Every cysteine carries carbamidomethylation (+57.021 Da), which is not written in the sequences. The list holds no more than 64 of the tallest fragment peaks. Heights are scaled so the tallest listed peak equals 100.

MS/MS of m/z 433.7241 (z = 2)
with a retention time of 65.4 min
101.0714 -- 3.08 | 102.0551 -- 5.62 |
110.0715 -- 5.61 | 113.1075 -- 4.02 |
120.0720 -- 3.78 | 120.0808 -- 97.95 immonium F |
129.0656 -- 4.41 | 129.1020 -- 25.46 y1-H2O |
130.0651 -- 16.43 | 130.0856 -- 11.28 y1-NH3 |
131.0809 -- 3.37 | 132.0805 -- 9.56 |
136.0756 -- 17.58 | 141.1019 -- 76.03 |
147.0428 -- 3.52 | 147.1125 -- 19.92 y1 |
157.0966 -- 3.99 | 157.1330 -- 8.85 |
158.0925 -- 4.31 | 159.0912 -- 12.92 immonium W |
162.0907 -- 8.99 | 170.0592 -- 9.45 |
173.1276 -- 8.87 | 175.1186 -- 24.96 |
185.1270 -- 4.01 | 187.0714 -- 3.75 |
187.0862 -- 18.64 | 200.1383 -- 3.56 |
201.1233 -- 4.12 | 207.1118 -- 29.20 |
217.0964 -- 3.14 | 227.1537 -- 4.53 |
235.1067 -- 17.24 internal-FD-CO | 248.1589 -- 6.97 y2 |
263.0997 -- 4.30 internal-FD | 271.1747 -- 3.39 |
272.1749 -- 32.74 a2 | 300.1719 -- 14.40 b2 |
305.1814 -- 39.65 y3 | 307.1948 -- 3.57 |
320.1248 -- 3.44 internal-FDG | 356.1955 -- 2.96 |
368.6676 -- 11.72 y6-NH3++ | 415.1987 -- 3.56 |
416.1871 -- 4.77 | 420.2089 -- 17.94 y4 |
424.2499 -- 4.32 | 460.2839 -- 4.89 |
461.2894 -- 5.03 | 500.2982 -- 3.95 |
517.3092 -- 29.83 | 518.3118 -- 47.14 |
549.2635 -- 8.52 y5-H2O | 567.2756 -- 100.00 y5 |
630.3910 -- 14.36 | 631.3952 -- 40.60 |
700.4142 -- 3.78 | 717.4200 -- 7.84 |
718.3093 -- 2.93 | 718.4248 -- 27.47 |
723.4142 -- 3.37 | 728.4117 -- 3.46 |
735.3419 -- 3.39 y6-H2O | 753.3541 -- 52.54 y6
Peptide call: LWFDGTK (99%)
Modified residues: none
Precursor mass error: +0.3 ppm
Cleavages seen: 6 of 6
From protein: Polysaccharide lyase (Mp_4g01700, A0AAF6B594)
Organism: Marchantia polymorpha
Observed mass: 865.434 Da

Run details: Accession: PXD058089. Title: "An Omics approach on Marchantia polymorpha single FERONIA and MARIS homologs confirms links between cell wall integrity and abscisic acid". Sample from Marchantia polymorpha. Experimental condition: run type: fraction series; material: thallus with rhizoids; pooled conditions: Tak-1, Tak-2, Mpfer-1, Mpmri-1; extract: strong cation exchange fractionation; fraction: SCX fraction 8. Proteolytic enzyme: trypsin. MS/MS on Q Exactive Plus, fragmentation by HCD.